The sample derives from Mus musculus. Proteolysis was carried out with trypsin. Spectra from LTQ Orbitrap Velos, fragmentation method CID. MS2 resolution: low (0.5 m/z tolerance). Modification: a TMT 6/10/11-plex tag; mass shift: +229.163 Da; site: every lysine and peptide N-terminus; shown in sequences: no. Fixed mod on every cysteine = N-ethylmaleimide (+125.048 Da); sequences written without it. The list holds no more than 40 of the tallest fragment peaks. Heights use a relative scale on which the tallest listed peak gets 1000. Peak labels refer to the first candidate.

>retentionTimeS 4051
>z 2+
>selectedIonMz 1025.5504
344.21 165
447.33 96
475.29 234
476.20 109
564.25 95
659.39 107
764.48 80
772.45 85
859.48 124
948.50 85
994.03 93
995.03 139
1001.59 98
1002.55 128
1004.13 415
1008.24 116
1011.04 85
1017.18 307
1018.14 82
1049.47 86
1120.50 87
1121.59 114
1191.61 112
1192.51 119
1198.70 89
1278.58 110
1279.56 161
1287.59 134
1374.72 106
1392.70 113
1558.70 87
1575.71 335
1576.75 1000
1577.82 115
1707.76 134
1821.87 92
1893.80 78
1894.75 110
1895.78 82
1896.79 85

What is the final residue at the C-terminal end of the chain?
Arginine [R].

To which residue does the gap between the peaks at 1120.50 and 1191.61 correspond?
gap=71.11; residue=alanine (A); residue mass=71.04

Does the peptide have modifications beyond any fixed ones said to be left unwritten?
No modification to report.

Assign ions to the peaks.
y17 1575.71; b2 475.29; b1 344.21; b6 859.48; y13 1191.61; y14 1278.58; b4 659.39; y15-NH3 1374.72; b8 1001.59; a2 447.33; y6 564.25; b10-NH3 1198.70; y12 1120.50; y11 1049.47; y10 948.50; b5 772.45; y8 764.48

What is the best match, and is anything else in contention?
NMPSLSAATLASLGGTSSR
How sure: very strong

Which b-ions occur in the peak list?
b1, b2, b4, b5, b6 and b8.

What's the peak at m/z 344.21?
At m/z 344.21 the ion is b1, which denotes the first residue (N), charge 1+.